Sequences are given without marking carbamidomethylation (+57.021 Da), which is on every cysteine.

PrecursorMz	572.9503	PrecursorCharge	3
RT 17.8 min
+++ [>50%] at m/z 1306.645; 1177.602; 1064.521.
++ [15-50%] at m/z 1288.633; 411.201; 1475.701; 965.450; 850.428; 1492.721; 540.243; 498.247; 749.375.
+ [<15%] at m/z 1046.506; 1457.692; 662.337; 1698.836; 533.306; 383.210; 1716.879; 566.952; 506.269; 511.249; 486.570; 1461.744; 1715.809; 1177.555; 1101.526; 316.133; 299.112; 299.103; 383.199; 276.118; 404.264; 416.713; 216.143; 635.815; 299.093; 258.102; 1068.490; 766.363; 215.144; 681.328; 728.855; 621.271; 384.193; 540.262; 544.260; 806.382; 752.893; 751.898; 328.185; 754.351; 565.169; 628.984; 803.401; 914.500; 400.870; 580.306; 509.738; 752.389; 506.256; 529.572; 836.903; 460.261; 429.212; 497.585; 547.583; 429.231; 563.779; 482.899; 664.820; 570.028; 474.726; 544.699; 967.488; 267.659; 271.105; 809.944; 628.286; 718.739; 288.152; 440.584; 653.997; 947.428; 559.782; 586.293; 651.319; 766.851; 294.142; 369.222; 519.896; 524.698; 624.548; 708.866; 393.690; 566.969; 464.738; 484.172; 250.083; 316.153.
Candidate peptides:
1. [Glu->pyro-Glu]-ELWEIVDTSEETRK (0.90)
PTMs: cyclisation to pyroglutamate on the N-terminus; Molecular formula: C75H117N19O27; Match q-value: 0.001; Protein: Glycosyl hydrolase family 109 protein 1 (Amuc_0017, B2UL75); Location: 184-197; Measured neutral mass: 1715.829 Da; Order not fixed by the main ion series: T12-K14
Peak labels: 328.185: IVD internal | 383.210: a3+ | 404.264: y3+ | 411.201: b3+ | 416.713: y7-H2O++ | 429.212: LWE internal | 429.231: IVDT internal | 498.247: y12+++ | 533.306: y4+ | 540.243: b4+ | 566.952: parent-H2O+++ | 580.306: y10-H2O++ | 662.337: y5+ | 749.375: y6+ | 752.389: b6+ | 803.401: y13++ | 850.428: y7+ | 947.428: y8-H2O+ | 965.450: y8+ | 1046.506: y9-H2O+ | 1064.521: y9+ | 1177.602: y10+ | 1288.633: y11-H2O+ | 1306.645: y11+ | 1475.701: y12-NH3+ | 1492.721: y12+

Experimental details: Source organism: Akkermansia muciniphila ATCC BAA-835. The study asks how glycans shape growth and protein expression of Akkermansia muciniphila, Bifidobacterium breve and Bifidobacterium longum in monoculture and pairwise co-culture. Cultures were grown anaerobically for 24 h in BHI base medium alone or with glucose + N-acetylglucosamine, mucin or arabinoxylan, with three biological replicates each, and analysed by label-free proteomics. Experimental condition: strain: ATCC BAA-835; treatment: monoculture; medium: BHI base medium; material: cell pellet; time: 24 h. Digested with trypsin. The instrument used was timsTOF Pro.